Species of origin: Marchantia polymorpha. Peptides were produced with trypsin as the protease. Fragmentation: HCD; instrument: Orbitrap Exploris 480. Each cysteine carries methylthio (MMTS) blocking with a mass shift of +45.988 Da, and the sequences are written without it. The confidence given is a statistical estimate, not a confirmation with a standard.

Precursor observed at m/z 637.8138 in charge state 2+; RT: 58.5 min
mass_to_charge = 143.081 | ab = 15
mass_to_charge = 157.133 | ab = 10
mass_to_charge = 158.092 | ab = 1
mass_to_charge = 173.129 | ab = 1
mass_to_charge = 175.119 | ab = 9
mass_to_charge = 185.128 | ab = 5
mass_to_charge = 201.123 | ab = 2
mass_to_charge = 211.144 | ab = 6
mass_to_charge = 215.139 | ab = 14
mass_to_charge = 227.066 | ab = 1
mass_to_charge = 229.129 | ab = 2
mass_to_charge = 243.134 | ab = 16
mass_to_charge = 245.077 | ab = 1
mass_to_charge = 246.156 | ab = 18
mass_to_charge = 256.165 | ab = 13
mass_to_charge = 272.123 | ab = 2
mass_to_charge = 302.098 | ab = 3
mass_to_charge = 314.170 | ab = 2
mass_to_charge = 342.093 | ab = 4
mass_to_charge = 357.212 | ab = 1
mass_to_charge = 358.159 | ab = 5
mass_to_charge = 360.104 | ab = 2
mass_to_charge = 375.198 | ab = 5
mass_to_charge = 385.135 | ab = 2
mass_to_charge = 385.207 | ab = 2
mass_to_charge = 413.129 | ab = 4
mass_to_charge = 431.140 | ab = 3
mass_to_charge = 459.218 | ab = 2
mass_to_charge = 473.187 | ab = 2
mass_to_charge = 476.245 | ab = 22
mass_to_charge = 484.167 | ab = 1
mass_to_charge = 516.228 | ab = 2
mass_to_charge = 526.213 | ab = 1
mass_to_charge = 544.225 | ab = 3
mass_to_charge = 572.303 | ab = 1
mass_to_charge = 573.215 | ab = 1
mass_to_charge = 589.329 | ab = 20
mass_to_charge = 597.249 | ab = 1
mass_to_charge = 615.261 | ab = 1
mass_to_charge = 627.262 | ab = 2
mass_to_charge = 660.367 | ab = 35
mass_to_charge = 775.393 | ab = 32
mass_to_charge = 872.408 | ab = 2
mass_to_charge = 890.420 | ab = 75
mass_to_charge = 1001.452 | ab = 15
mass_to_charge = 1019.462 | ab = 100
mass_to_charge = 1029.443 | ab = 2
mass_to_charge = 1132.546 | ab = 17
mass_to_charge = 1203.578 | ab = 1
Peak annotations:
y1	175.12
y8	890.42
y9	1019.46
y10	1132.55
y11	1203.58
b2	143.08
b3	256.17
b4	385.21
y1-NH3	158.09
y9-H2O	1001.45
a4	357.21
internal-AI-CO	157.13
internal-AI	185.13
internal-IE-CO	215.14
internal-ED-H2O	227.07
internal-IE	243.13
internal-ED	245.08
internal-SPS	272.12
internal-AIE	314.17
internal-EDL	358.16
Plausible peptides:
1) AAIESPSSEDLR | 0.98
PTMs: none
Elemental formula: C52H87N15O22
Monoisotopic mass: 1273.6150 Da
Precursor mass error: -1.5 ppm
Explained intensity: 63%
Cleavages seen: 5 of 11
From protein: Uncharacterized protein (AXG93_1028s1020, A0A176WA52)
Location: 145-156
Protein's organism: Marchantia polymorpha
Precursor neutral mass: 1273.613 Da
Order taken from the database: S5-L11